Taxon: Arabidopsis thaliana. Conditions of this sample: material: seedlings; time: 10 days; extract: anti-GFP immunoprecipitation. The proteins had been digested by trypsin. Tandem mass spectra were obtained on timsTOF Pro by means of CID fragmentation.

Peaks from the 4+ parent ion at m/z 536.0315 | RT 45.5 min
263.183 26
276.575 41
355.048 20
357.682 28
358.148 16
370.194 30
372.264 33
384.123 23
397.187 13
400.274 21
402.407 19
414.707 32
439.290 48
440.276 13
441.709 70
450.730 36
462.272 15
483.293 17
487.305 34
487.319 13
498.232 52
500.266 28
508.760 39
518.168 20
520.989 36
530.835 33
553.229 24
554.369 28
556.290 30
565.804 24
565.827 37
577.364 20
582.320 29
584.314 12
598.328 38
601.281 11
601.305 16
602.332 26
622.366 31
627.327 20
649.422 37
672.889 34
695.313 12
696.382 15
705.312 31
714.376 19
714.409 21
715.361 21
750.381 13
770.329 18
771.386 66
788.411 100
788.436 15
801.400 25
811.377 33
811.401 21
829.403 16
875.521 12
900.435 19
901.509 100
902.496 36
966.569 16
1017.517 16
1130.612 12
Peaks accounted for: {"357.682": "b6++", "400.274": "y3+", "414.707": "b7++", "441.709": "b8-NH3++", "487.305": "y4+", "508.760": "y8++", "556.290": "y9-H2O++", "584.314": "y5-H2O+", "602.332": "y5+", "714.376": "y12++", "771.386": "y6-NH3+", "788.411": "y6+", "811.377": "b7-NH3+", "901.509": "y7+"}
Proposed peptide: IRNDTNNAILDLWDSPKR (0.90)
PTMs: none
Theoretical neutral mass: 2140.1025 Da
Matched intensity: 34%
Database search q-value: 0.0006
Order taken from the database: I1-N6, A8-L10, P16-R18